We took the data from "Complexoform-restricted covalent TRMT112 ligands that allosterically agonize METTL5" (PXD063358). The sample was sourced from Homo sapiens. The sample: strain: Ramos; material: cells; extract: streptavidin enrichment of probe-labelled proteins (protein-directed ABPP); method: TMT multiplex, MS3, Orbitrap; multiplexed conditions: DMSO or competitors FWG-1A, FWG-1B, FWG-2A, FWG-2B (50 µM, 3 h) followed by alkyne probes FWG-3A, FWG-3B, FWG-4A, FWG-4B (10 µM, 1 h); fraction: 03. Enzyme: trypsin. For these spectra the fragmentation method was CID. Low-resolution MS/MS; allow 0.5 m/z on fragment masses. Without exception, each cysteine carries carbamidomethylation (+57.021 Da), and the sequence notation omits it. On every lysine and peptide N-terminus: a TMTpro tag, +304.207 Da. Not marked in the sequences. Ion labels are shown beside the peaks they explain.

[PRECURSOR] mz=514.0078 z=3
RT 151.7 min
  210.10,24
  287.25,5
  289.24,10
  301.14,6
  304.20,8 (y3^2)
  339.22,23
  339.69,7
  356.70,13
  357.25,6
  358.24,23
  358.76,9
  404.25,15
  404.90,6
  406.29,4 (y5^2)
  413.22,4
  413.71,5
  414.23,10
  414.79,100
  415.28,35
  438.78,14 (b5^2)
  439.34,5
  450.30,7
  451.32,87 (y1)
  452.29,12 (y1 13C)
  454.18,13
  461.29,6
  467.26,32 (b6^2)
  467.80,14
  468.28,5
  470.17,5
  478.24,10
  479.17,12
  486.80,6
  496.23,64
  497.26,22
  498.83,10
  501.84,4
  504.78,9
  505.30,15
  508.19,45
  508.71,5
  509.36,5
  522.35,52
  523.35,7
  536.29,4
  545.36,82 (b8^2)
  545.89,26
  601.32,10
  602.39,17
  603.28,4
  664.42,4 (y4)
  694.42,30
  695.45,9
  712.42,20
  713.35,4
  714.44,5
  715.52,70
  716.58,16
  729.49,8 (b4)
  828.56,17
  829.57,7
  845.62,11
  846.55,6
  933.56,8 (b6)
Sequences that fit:
  LVVLFGVGK (high)
Molecular formula: C62[13C]14H128N12[15N]4O16 | Precursor error: -1.9 ppm | Cleavages seen: 4 of 8 | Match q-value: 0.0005 | Taxon: Homo sapiens